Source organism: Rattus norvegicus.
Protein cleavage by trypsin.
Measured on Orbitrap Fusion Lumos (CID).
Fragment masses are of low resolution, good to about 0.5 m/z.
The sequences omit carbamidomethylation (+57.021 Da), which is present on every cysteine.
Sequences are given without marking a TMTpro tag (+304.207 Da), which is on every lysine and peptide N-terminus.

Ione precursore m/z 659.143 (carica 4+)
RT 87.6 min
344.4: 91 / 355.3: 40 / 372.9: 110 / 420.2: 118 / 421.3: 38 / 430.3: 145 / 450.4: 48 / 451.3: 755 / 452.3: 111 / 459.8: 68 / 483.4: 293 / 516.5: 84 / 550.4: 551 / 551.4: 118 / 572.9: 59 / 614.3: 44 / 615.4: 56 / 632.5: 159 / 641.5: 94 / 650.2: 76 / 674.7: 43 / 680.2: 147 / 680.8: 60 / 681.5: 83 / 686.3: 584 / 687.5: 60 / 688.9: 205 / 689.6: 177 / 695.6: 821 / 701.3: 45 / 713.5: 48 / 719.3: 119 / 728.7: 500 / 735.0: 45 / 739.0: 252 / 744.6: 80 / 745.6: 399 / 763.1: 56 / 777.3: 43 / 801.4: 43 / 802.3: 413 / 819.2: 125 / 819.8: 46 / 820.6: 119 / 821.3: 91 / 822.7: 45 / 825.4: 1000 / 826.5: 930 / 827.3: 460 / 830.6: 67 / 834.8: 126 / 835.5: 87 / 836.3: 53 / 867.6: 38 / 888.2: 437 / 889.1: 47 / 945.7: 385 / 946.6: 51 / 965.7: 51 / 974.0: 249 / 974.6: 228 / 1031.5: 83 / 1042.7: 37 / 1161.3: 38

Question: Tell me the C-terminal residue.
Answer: Lysine, symbol K.

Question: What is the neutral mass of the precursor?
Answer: 2632.543 Da. Working: subtract the proton mass 1.00728 from the m/z, then multiply by 4.

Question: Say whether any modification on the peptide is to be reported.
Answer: No.

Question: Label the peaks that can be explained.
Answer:
* 344.4 = y3++
* 372.9 = y4++
* 420.2 = b1
* 421.3 = b1 iso1
* 430.3 = y5++
* 451.3 = y1
* 452.3 = y1 iso1
* 483.4 = b3++
* 516.5 = y7++
* 550.4 = y2
* 551.4 = y2 iso1
* 572.9 = y8++
* 632.5 = b6++
* 686.3 = y10++
* 688.9 = b7++
* 695.6 = b14+++
* 728.7 = b15+++
* 739.0 = y15+++
* 744.6 = y4
* 745.6 = b8++
* 802.3 = b9++
* 830.6 = b10++
* 834.8 = y13++
* 888.2 = b11++
* 945.7 = b12++
* 965.7 = b3
* 974.0 = b13++
* 974.6 = y6
* 1031.5 = y7

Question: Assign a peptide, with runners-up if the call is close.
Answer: DIKPSNLLLGDDGHVK
How sure: firm

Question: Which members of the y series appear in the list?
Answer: y1, y2, y3, y4, y5, y6, y7, y8, y10, y13 and y15.

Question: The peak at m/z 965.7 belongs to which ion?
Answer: What appears at m/z 965.7 is b3, namely the first 3 residues (DIK), charge 1+.

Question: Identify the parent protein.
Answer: Calcium/calmodulin-dependent protein kinase kinase 1 (Camkk1, P97756), residues 275 to 290.